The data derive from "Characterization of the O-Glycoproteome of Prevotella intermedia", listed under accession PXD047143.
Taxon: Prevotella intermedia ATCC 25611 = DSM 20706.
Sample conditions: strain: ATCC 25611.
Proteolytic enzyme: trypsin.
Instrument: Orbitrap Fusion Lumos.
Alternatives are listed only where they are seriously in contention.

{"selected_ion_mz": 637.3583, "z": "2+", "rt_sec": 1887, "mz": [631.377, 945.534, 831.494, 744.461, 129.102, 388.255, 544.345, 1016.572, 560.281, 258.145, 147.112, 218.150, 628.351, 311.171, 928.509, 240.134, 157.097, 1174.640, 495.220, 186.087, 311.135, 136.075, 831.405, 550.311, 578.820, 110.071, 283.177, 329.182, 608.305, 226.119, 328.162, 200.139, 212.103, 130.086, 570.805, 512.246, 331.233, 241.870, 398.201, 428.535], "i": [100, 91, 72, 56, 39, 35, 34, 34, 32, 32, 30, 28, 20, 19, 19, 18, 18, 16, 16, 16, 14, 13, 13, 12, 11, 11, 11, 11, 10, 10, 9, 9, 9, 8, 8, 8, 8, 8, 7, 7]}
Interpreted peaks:
- a2, 129.102
- y1-NH3, 130.086
- y1, 147.112
- b2, 157.097
- int AN, 186.087
- y2-H2O, 200.139
- y2, 218.150
- b3-H2O, 240.134
- b3, 258.145
- b4-H2O, 311.171
- b4, 329.182
- y3, 331.233
- y4, 388.255
- b6-H2O, 512.246
- y6, 544.345
- y12-H2O^2, 550.311
- y13-H2O^2, 578.820
- prec-H2O^2, 628.351
- y7, 631.377
- y8, 744.461
- y9, 831.494
- y10-NH3, 928.509
- y10, 945.534
- y11, 1016.572
- y13, 1174.640
Peptide candidates:
- VGTANSISGVGLAK (prob. 99%)
Molecular formula: C54H96N16O19
Calculated monoisotopic mass: 1272.7038 Da
Mass error: -1.3 ppm
Measured neutral mass: 1272.702 Da